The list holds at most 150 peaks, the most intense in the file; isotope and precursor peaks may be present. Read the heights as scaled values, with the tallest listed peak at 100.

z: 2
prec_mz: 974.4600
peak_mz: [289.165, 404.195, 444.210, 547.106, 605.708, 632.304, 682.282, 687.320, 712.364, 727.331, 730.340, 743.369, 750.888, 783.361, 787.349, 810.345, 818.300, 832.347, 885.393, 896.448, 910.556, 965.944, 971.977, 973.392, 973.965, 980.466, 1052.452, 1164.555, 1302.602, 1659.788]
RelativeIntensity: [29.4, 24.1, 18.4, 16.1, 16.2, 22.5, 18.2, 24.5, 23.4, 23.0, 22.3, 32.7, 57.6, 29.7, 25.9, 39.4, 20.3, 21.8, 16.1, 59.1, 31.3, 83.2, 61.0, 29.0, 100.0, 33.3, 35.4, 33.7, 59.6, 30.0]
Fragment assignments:
y2: 289.165
y3: 404.195
y5: 682.282
y6: 810.345
y8: 1052.452
y10: 1302.602
y11²⁺: 687.320
b7: 783.361
b8: 896.448
p-NH3²⁺: 965.944
First choice: MSGWLAHILEQYDN[Deamidated]NR
Est. probability: 90%
Other candidates: MSGWLAHILEQYDNN[Deamidated]R (confidence 5%)
Molecular formula: C85H126N24O27S
Calculated monoisotopic mass: 1946.8945 Da
Explained intensity: 39%
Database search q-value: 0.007

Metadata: Proteolytic enzyme: trypsin.